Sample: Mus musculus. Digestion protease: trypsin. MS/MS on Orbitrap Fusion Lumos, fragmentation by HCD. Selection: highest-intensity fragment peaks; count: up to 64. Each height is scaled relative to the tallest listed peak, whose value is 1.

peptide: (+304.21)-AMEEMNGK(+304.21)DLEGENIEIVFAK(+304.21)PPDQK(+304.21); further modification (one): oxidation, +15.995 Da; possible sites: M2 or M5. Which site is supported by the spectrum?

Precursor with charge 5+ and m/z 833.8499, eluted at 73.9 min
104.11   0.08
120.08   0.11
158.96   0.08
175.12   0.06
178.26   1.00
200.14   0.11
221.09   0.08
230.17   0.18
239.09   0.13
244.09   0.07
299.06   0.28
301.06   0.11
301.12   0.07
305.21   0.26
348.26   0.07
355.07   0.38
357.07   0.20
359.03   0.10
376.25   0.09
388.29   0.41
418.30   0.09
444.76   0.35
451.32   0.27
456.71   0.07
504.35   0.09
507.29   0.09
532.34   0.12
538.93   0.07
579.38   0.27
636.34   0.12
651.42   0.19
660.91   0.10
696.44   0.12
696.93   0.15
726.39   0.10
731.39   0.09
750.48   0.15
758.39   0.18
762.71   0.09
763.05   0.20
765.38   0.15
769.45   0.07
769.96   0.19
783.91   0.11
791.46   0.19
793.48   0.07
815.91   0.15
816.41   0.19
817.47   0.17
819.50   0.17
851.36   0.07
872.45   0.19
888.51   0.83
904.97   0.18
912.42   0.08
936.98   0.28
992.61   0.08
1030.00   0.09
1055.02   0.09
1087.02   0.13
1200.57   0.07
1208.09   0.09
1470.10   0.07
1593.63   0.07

For b2 at 507.29, b3 at 636.34 and b4 at 765.38, M5 gives a match and placement on M2 gives none. The site is M5, and the peptide is written (+304.21)-AMEEM(+15.99)NGK(+304.21)DLEGENIEIVFAK(+304.21)PPDQK(+304.21).

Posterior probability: 99%
Fragment assignments:
m/z 120.08: imm F
m/z 244.09: EN internal
m/z 301.12: GEN internal
m/z 305.21: tag ion
m/z 348.26: a1
m/z 376.25: b1
m/z 444.76: y5++
m/z 451.32: y1
m/z 504.35: AK(+304.21) internal
m/z 507.29: b2
m/z 579.38: y2
m/z 636.34: b3
m/z 651.42: FAK(+304.21) internal
m/z 660.91: y6++
m/z 696.44: y7++
m/z 750.48: VFAK(+304.21) internal
m/z 758.39: b8++
m/z 765.38: b4
m/z 769.96: y8++
m/z 791.46: y4
m/z 815.91: b9++
m/z 816.41: b9++ 13C
m/z 819.50: y9++
m/z 872.45: b10++
m/z 888.51: y5
m/z 912.42: b5
m/z 936.98: b11++
m/z 1030.00: b13++
m/z 1087.02: b14++
m/z 1208.09: b16++